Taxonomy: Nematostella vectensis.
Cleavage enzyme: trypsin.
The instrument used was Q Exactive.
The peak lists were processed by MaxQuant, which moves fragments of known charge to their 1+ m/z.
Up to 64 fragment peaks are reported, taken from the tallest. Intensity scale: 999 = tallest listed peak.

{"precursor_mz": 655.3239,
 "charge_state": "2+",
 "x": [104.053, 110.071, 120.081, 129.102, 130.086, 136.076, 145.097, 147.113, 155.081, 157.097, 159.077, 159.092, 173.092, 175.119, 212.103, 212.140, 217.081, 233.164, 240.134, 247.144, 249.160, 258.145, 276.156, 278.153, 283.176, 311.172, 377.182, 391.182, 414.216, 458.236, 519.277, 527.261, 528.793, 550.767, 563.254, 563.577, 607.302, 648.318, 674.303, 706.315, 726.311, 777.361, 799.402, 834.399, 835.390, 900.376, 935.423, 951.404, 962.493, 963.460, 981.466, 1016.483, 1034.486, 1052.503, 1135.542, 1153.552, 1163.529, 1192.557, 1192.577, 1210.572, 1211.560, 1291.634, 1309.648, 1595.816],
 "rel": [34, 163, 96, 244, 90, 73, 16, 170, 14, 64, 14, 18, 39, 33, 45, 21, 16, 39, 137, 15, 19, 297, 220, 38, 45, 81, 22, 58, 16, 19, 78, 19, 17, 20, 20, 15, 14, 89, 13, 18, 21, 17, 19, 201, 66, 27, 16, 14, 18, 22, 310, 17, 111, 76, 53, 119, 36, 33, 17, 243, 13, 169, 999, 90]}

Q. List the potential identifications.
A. VGTAFWEKDEK
Confidence: 99%
Not ruled out: none found

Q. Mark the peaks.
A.
  147.113 y1
  276.156 y2
  391.182 y3
  519.277 y4
  648.318 y5
  834.399 y6
  981.466 y7
  1052.503 y8
  1153.552 y9
  1210.572 y10
  157.097 b2
  258.145 b3
  1034.486 b9
  1163.529 b10
  130.086 y1-NH3
  963.460 y7-H2O
  1135.542 y9-H2O
  1192.557 y10-H2O
  240.134 b3-H2O
  311.172 b4-H2O
  458.236 b5-H2O
  1016.483 b9-H2O
  129.102 a2
  1309.648 p
  145.097 int(TA-CO)
  155.081 int(TA-H2O)
  159.077 int(GT)
  173.092 int(TA)
  377.182 int(GTAF)
  120.081 imm(F)
  159.092 imm(W)

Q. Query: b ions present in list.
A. b2, b3, b9 and b10.

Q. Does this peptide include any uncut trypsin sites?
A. 1 (after K8).

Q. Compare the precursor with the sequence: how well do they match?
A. The theoretical value, m/z 655.3248, yields a relative error of -1.4 ppm.